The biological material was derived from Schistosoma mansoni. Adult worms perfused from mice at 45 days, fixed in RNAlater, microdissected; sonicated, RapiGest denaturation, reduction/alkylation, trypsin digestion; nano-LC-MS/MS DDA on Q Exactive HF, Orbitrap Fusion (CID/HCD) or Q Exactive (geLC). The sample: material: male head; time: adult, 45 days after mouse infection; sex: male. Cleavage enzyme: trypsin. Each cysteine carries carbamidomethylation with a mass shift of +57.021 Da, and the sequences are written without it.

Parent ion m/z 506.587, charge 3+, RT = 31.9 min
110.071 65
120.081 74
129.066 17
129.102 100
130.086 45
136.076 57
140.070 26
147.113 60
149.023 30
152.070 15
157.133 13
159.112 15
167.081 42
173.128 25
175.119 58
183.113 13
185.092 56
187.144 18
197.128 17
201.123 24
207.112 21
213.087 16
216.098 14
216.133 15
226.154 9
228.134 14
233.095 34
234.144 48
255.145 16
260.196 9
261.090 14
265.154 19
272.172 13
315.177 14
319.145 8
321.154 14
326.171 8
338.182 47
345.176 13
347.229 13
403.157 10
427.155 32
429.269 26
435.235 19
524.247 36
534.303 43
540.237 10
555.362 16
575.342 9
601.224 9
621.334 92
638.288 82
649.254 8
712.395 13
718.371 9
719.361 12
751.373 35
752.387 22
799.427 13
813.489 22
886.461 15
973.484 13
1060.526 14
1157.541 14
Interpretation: ETINSSSSHDIISK
Match probability: 99%
PTMs: none
Molecular formula: C62H104N18O26
Calculated mass: 1516.7369 Da
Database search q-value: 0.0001
Protein: SHSP domain-containing protein (A0A3Q0KMU8)
Protein's organism: Schistosoma mansoni
Measured neutral mass: 1516.739 Da
Order not shown by the fragments: E1-N4, D10-I11
Peak identities: imm. H 110.07, y1-H2O 129.10, y1-NH3 130.09, y1 147.11, b2-H2O 213.09, y2-H2O 216.13, y2 234.14, b3-H2O 326.17, y3 347.23, SSHD internal 427.16, y5 575.34, y6 712.40, y7 799.43, y8 886.46, y9 973.48, y10 1060.53, y11-NH3 1157.54